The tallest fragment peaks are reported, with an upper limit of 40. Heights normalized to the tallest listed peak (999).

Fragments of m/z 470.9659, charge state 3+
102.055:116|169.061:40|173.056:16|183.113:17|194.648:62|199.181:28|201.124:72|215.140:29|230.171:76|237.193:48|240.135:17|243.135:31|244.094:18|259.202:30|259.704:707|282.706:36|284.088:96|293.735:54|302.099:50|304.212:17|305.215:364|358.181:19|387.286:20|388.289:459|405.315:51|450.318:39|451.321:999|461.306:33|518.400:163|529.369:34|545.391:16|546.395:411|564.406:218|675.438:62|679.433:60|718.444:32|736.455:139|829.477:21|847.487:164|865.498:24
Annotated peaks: 451.321 [y_1 +K[+304.2071]], 564.406 [y_2 +L], 282.706 [y_2²⁺], 679.433 [y_3 +D], 736.455 [y_4 +G], 865.498 [y_5 +E], 546.395 [b_2 +K[+304.2071]L], 675.438 [b_3 +E], 847.487 [b_5 +GD], 718.444 [y_4-H2O], 529.369 [b_2-NH3], 829.477 [b_5-H2O], 405.315 [a_1], 518.400 [a_2], 173.056 [int GD], 215.140 [int LE-CO], 243.135 [int LE], 284.088 [int EGD-H2O], 302.099 [int EGD], 102.055 [imm(E)], 305.215 [intact tag]
Rank 1: K[+304.2071]LEGDLK[+304.2071] - 0.35 / K[+304.2071]LEGDIK[+304.2071] - 0.35 / [+304.2071]-KLEGDLK[+304.2071] - 0.10
Measured neutral mass: 1409.876 Da

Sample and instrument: Species sampled: Mus musculus. Recorded for this sample: material: heart. The enzyme used for digestion was trypsin. Precursors were fragmented using HCD; instrument: Orbitrap Fusion Lumos.